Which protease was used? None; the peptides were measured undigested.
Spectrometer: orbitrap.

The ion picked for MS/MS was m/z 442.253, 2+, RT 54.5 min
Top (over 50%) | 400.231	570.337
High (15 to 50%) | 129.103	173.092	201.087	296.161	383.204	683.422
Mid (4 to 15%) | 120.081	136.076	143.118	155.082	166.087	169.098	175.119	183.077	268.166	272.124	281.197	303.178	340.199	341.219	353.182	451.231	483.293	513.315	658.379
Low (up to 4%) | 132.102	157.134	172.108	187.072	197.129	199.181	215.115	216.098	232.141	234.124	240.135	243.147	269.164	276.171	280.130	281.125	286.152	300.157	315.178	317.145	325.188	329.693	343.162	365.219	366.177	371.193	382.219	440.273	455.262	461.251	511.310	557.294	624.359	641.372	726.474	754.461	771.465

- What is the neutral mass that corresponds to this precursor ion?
  Multiplying (m/z − 1.00728) by 2 gives a neutral mass of 882.491 Da.

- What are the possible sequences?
  EALGLPAGR (firm)

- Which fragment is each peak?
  {"y1+": 175.119, "y2+": 232.141, "y3+": 303.178, "y4+": 400.231, "y5+": 513.315, "y6+": 570.337, "y7+": 683.422, "y8+": 754.461, "b2+": 201.087, "b4+": 371.193, "y2-NH3+": 215.115, "y3-NH3+": 286.152, "y4-H2O+": 382.219, "y4-NH3+": 383.204, "b2-H2O+": 183.077, "b3-H2O+": 296.161, "b4-H2O+": 353.182, "a2+": 173.092, "internal PA": 169.098, "internal GLP": 268.166}

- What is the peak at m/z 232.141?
  m/z 232.141, ion y2+, the last 2 residues (GR), charge 1+.